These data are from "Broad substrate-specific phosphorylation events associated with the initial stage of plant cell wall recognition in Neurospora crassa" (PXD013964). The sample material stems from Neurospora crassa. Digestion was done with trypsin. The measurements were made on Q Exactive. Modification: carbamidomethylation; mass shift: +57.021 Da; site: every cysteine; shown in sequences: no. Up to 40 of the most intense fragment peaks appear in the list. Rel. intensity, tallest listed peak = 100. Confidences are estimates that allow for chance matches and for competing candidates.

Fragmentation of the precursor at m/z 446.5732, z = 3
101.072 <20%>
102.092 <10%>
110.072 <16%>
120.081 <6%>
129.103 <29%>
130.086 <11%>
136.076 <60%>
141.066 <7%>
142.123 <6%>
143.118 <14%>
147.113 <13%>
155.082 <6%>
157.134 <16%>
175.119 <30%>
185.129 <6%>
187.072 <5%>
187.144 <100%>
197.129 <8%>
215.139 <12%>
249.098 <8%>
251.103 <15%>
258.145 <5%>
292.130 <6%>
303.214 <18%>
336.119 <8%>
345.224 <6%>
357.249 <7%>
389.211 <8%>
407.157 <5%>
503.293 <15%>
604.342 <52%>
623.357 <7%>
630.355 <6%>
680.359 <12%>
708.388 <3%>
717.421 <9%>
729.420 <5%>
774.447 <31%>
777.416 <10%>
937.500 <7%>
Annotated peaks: {"Y immonium": 136.08, "internal-LA-CO": 157.13, "y1": 175.12, "internal-LA": 185.13, "internal-AD": 187.07, "a2": 187.14, "b2-H2O": 197.13, "b2": 215.14, "internal-EK": 258.15, "y2": 303.21, "internal-DYG": 336.12, "internal-ADYG": 407.16, "y4": 503.29, "y5": 604.34, "y6": 717.42, "y7": 774.45}
Proposed sequence: TLADYGITAEKR (confidence 0.99)
Modifications: none; Calculated mass: 1336.6987 Da; Protein match: Probable electron transfer flavoprotein subunit beta (NCU07733, Q7S8Q8); Species: Neurospora crassa; Residues whose order the peaks leave open: T1-L2, A3-Y5, A9-E10